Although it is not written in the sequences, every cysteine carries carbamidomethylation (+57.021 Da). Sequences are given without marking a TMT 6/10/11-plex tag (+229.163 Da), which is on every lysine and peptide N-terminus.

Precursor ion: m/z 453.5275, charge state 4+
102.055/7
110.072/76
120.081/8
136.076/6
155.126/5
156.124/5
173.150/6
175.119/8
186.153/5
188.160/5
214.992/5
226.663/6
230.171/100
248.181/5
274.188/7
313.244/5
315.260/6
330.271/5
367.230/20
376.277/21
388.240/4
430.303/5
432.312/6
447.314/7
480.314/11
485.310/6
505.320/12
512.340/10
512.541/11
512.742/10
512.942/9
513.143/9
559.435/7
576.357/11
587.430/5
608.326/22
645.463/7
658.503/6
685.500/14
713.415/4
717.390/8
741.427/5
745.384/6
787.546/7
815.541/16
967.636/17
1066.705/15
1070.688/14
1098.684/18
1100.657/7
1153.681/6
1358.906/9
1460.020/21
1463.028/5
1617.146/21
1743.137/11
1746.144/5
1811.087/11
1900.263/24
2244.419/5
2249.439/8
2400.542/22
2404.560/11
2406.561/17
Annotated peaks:
ion	m/z
y1	376.277
y2	505.320
y3	576.357
y4	713.415
b1	367.230
b2	480.314
b4	741.427
b5	1098.684
a5	1070.688
precursor	1811.087
imm E	102.055
imm H	110.072
imm F	120.081
whole tag	230.171
Assignment: HIFNKHAEK (99%)
Error: -0.7 ppm
Intensity explained: 41%
Bonds covered: 7 of 8
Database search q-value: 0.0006
Protein's organism: Homo sapiens
Neutral mass: 1810.081 Da

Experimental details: Origin (species): Homo sapiens. Proteins were cut into peptides with trypsin. Acquisition was done on Q Exactive HF-X. Where isotope peaks gave a fragment's charge, it was converted to its singly charged m/z.